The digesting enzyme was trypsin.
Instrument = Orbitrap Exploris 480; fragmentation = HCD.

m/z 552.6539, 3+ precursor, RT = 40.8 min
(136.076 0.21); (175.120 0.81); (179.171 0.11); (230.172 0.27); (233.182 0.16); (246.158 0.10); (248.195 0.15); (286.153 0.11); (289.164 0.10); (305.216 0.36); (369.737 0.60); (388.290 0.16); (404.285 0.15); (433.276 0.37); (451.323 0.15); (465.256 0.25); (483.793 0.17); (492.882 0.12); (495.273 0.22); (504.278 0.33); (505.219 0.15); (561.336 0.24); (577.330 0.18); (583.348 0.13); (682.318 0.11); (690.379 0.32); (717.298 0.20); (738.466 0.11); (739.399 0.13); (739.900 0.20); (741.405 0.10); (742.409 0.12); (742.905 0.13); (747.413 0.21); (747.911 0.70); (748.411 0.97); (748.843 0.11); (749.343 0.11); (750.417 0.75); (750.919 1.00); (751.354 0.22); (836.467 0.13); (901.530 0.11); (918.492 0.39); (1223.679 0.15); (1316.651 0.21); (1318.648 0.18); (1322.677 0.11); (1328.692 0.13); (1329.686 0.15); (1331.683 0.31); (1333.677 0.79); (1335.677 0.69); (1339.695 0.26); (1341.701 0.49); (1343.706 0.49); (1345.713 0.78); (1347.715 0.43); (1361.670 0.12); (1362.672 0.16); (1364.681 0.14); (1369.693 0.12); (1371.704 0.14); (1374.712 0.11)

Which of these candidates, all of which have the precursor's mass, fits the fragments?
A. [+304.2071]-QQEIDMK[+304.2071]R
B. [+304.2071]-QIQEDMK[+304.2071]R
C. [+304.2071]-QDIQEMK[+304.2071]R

Answer: A

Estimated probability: 95%
Peak assignments:
y1: 175.120
tag ion: 305.216
y3^2+: 369.737
b1: 433.276
y5^2+: 483.793
b2: 561.336
b3: 690.379
y3: 738.466
y4-NH3: 836.467
b5: 918.492
y7: 1223.679